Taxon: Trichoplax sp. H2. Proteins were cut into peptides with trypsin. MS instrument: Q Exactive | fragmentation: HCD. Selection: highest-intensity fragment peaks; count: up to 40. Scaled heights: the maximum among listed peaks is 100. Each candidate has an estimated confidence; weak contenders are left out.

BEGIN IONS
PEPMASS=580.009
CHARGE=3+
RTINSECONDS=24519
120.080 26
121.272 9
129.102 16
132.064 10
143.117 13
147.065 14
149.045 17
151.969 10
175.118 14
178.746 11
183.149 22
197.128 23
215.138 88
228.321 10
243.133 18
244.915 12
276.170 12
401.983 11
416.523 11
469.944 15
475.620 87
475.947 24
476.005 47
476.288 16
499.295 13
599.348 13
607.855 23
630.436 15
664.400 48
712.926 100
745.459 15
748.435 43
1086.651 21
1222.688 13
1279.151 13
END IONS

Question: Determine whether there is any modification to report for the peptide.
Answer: The answer is no.

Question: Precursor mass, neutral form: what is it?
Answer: 1737.005 Da, calculated as (m/z − 1.00728) × 3.

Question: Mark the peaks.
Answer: 175.118 (y1+) | 215.138 (a2+) | 243.133 (b2+) | 276.170 (y2+) | 475.620 (y12+++) | 599.348 (y10-NH3++) | 607.855 (y10++) | 630.436 (y5+) | 664.400 (y11++) | 712.926 (y12++) | 745.459 (y6+) | 748.435 (y13++) | 1086.651 (y9+)

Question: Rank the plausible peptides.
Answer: ELAPLQDLIDKLITR
Confidence: high